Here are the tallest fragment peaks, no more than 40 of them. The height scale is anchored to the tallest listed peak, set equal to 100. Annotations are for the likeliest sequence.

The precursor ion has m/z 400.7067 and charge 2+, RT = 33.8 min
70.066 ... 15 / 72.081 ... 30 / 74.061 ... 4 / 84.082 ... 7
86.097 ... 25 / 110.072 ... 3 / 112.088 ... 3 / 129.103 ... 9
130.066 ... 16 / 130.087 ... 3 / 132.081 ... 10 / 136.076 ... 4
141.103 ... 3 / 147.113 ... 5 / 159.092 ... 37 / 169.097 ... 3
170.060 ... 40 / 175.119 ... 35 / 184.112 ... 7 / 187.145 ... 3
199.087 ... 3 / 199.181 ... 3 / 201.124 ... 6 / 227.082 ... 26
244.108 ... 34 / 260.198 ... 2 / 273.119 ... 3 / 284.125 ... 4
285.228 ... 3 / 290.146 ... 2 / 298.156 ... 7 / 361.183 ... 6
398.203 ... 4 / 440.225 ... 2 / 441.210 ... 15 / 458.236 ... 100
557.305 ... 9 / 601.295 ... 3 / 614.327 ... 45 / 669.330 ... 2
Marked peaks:
y1: 175.119
y2: 290.146
y3: 361.183
y4: 458.236
y5: 557.305
y6: 614.327
b2: 244.108
b4: 440.225
y2-NH3: 273.119
y4-NH3: 441.210
int PA-CO: 141.103
int PA: 169.097
int PAD: 284.125
P immonium: 70.066
V immonium: 72.081
R-NH3 immonium: 112.088
W immonium: 159.092
Putative peptide: WGVPADR
Match confidence: near certain, 99%
Formula: C36H53N11O10 | Theoretical neutral mass: 799.3977 Da | Explained intensity: 64% | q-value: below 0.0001 | Order taken from the database: none

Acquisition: Recorded for this sample: organism: Treponema phagedenis; material: cell pellet. Cleavage enzyme: trypsin. Recorded on Q Exactive.